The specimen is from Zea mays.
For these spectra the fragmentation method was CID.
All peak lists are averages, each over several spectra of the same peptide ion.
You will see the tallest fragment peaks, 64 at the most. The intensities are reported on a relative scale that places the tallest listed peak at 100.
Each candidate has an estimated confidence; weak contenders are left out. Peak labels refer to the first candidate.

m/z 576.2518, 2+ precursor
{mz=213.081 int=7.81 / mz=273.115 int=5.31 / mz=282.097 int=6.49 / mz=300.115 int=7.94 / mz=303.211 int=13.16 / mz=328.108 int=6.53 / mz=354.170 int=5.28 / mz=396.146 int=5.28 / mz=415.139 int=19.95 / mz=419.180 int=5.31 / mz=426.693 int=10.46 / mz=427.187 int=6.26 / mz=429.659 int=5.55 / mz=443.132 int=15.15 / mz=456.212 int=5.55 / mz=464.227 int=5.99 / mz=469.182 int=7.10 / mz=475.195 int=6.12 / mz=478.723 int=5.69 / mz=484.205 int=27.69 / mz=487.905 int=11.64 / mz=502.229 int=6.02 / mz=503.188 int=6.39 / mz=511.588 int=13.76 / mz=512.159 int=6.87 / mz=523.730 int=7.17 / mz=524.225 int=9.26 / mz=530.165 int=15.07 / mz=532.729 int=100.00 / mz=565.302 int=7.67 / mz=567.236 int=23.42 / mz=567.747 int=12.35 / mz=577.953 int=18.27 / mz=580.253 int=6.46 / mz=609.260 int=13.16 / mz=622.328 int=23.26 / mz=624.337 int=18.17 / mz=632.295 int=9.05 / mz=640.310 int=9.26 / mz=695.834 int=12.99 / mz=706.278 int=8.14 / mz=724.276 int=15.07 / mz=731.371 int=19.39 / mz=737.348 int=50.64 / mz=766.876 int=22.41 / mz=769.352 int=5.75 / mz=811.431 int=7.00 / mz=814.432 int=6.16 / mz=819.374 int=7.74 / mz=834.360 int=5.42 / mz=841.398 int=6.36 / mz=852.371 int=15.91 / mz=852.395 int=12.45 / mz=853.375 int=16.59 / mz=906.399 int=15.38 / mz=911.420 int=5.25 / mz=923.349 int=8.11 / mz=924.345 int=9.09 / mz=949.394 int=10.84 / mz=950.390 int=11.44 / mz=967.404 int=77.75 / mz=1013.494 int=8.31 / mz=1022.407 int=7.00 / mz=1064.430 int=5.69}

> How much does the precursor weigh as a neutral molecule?
1150.489 Da, calculated as (m/z − 1.00728) × 2.

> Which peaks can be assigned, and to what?
y9 2+ at 532.729, y8 at 967.404, y6 at 737.348, y8 2+ at 484.205, precursor-H2O 2+ at 567.236, y5 at 622.328, b4 at 415.139, int. PDDD at 443.132, b5 at 530.165, y2 at 303.211, y7 at 852.395, precursor-H2O 2+ isotope at 567.747, y8-NH3 at 950.390, y8-H2O at 949.394, y7 2+ at 426.693, y9-NH3 2+ at 524.225, b3 at 300.115, int. PD at 213.081, y4 at 565.302, y9-H2O 2+ at 523.730, b5-H2O at 512.159, int. PDD at 328.108, b3-H2O at 282.097, b9 2+ at 503.188, y8-H2O 2+ at 475.195, y9 at 1064.430, y7-H2O at 834.360

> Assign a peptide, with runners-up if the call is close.
- SPDDDGFDRK	99%

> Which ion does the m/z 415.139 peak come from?
At m/z 415.139: b4, corresponding to the first 4 residues (SPDD), charge 1+.

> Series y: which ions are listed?
y2, y4, y5, y6, y7, y8 and y9.

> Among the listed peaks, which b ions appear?
b3, b4, b5 and b9.

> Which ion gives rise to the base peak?
The signal at m/z 532.729 is annotated y9 2+: the last 9 residues (PDDDGFDRK), charge 2+.